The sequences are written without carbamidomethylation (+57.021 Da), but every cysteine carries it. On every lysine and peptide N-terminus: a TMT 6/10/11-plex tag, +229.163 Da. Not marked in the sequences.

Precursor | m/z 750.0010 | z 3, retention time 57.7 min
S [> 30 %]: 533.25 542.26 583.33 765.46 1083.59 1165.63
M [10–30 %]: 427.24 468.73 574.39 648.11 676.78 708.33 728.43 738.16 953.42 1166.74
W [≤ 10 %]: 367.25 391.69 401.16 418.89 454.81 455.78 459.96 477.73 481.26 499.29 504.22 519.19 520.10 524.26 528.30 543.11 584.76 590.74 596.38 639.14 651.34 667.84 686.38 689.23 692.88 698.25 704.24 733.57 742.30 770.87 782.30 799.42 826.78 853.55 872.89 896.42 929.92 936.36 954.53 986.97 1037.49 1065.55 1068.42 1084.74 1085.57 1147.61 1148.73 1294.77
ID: HNN(+0.98)GEATEPDGMGGFNNTR 0.95
Modifications: deamidation on N3 | Share of listed intensity explained: 75% | Source protein: AMP-activated protein kinase glycogen-binding domain-containing protein (PAPYR_6562, A0ABQ8UGH8) | Protein's organism: Paratrimastix pyriformis | Observed mass: 2246.981 Da | Order not fixed by the main ion series: G4-E5
Assigned peaks: {"367.25": "b1+", "427.24": "b6++", "481.26": "b2+", "504.22": "y4+", "542.26": "b8++", "574.39": "y11-H2O++", "583.33": "y11++", "596.38": "b3+", "648.11": "y12++", "651.34": "y5+", "667.84": "b11-H2O++", "676.78": "b11++", "708.33": "y6+", "733.57": "b12-H2O++", "742.30": "b12++", "765.46": "y7+", "770.87": "b13++", "782.30": "b5+", "799.42": "b14++", "853.55": "b6+", "872.89": "b15++", "896.42": "y8+", "929.92": "b16++", "953.42": "y9+", "986.97": "b17++", "1037.49": "b18++", "1065.55": "b8-H2O+", "1068.42": "y10+", "1083.59": "b8+", "1084.74": "b8+ 13C", "1147.61": "y11-H2O+", "1148.73": "y11-H2O+ 13C", "1165.63": "y11+", "1166.74": "y11+ 13C", "1294.77": "y12+"}

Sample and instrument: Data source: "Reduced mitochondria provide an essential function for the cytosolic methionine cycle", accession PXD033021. Organism: Paratrimastix pyriformis. The sample: material: cells; tmt channels: differential centrifugation subcellular fractions (LOPIT). The proteins were cleaved with trypsin. The fragmentation method was CID, and the measurements were made on Orbitrap Fusion. Fragment m/z values are accurate only to about 0.5.